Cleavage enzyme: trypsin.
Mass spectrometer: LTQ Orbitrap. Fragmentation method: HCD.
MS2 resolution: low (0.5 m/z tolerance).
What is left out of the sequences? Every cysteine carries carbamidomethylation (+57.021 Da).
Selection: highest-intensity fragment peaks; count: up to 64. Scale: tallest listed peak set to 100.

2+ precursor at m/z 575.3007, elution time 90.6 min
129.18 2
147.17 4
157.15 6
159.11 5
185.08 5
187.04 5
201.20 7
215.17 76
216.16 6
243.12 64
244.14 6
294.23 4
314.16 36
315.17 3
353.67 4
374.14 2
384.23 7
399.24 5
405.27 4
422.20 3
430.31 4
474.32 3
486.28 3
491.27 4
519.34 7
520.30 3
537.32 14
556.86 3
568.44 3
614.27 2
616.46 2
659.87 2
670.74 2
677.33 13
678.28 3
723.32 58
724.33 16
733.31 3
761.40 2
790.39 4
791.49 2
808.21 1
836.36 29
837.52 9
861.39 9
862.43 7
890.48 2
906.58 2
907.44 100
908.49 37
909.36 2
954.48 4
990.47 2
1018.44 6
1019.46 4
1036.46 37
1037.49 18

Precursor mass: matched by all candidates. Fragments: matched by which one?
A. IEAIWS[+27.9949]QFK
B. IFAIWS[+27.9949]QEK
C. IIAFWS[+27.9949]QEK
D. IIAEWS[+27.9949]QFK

Select A (IEAIWS[+27.9949]QFK). Ion types: b and y; matched: 10 for A, 3 for B, 3 for C and 6 for D.

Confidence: 90%
Labelled peaks: y1-H2O = 129.18, y1 = 147.17, Imm-W = 159.11, a2 = 215.17, b2 = 243.12, y2 = 294.23, b3 = 314.16, a4 = 399.24, y3-NH3 = 405.27, y3 = 422.20, y4 = 537.32, y5 = 723.32, y5 isotope = 724.33, y6 = 836.36, y6 isotope = 837.52, y7-NH3 = 890.48, y7 = 907.44, y7 isotope = 908.49, y8-H2O = 1018.44, y8 = 1036.46, y8 isotope = 1037.49